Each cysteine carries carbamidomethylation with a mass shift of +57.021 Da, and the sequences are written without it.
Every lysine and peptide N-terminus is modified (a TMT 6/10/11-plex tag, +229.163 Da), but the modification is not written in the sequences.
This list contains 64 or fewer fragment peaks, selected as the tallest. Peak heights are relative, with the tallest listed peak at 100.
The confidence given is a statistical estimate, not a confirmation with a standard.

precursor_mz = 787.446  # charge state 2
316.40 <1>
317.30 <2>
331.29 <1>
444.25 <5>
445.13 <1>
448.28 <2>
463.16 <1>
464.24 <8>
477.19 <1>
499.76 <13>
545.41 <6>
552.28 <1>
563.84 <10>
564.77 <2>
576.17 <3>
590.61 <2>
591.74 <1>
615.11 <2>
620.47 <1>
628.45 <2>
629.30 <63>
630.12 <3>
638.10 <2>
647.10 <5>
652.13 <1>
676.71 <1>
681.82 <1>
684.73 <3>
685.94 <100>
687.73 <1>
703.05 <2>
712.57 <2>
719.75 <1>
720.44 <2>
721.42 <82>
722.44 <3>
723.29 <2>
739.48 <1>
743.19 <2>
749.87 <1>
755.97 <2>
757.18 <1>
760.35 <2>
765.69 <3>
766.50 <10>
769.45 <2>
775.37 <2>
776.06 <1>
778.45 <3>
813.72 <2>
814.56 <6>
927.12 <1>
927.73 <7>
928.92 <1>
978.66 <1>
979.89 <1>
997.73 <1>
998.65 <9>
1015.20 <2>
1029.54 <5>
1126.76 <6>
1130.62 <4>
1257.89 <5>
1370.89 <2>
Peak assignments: 317.30 [y3], 576.17 [y5], 1029.54 [y10], 1130.62 [y11], 444.25 [b2], 545.41 [b3], 814.56 [b6], 927.73 [b7], 998.65 [b8], 1126.76 [b9], 1257.89 [b10], 778.45 [prec-H2O 2+], 445.13 [b2 isotope], 928.92 [b7 isotope]
Leading candidate: TITPTALAQMIAN
Confidence: strong
Also possible: none in contention
Calculated mass: 1572.8748 Da; Explained intensity: 15%; Bonds covered: 7 of 12; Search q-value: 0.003; Protein match: Proteasome subunit beta (PAPYR_9917, A0ABQ8U765); Residues: 96-108; Protein's organism: Paratrimastix pyriformis; Precursor neutral mass: 1572.877 Da

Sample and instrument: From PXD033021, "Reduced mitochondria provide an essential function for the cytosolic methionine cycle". Biological source: Paratrimastix pyriformis. Sample details: material: cells; tmt channels: differential centrifugation subcellular fractions (LOPIT). Digestion of the proteins employed trypsin. Tandem mass spectra were obtained on Orbitrap Fusion by means of CID fragmentation. The fragment scans are low resolution (about ±0.5 m/z).